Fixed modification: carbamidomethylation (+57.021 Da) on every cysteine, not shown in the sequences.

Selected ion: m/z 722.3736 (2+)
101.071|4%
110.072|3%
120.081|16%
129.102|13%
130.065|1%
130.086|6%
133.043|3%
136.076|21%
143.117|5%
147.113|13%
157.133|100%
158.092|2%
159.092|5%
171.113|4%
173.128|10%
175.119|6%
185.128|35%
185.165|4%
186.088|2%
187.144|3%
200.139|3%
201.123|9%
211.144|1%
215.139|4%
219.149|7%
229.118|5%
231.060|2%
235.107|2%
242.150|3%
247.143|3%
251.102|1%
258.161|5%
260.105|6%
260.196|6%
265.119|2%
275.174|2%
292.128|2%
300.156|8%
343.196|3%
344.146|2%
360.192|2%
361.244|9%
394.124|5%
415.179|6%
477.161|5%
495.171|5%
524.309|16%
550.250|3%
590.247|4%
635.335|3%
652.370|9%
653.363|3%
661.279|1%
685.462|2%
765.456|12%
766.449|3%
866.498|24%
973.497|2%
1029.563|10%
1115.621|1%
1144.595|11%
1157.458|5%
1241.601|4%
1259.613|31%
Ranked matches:
1. AIDDYTLQYTLK (very strong)
Modified residues: none
Elemental formula: C66H102N14O22
Cleavages seen: 10 of 11
Measured neutral mass: 1442.733 Da
Order taken from the database: A1-I2
Assignments: 101.07 [Q immonium] | 129.10 [y1-H2O] | 130.09 [y1-NH3] | 136.08 [Y immonium] | 147.11 [y1] | 157.13 [a2] | 185.13 [b2] | 187.14 [internal TL-CO] | 201.12 [internal ID-CO] | 215.14 [internal TL] | 229.12 [internal ID] | 231.06 [internal DD] | 242.15 [internal LQ] | 260.20 [y2] | 265.12 [internal YT] | 292.13 [internal QY] | 300.16 [b3] | 343.20 [internal TLQ] | 344.15 [internal IDD] | 361.24 [y3] | 394.12 [internal DDY] | 415.18 [b4] | 495.17 [internal DDYT] | 524.31 [y4] | 635.34 [y5-NH3] | 652.37 [y5] | 661.28 [b6-H2O] | 765.46 [y6] | 866.50 [y7] | 1029.56 [y8] | 1144.60 [y9] | 1241.60 [y10-H2O] | 1259.61 [y10]

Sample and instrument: The proteins underwent trypsin digestion.